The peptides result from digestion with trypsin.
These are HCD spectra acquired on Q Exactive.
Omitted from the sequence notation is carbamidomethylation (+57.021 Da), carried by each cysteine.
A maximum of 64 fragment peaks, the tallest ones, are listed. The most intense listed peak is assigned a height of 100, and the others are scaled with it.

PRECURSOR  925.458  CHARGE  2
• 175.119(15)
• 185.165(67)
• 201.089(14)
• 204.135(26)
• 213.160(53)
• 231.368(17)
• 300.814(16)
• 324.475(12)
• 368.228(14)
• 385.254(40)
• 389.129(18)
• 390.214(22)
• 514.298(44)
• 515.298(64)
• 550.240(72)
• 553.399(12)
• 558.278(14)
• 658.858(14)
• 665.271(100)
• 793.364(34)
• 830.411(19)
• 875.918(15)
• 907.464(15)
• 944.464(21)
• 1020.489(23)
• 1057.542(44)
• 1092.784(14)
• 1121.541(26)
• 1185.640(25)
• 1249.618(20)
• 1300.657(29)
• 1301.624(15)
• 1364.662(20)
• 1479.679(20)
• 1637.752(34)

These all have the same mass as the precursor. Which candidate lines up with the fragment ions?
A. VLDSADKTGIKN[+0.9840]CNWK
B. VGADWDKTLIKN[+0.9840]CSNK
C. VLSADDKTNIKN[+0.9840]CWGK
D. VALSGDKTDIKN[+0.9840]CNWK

VLSADDKTNIKN[+0.9840]CWGK, labeled C. For the b and y ions, the match counts are 8 for A, 1 for B, 18 for C and 2 for D.

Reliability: confident
Annotated peaks:
ion	m/z
a2	185.165
y2	204.135
b2	213.160
internal SADD	389.129
y3	390.214
y4	550.240
y5	665.271
y6	793.364
b8	830.411
y15^2	875.918
b9	944.464
y8	1020.489
b10	1057.542
y9	1121.541
b11	1185.640
y10	1249.618
b12	1300.657
y11	1364.662
y12	1479.679
y14	1637.752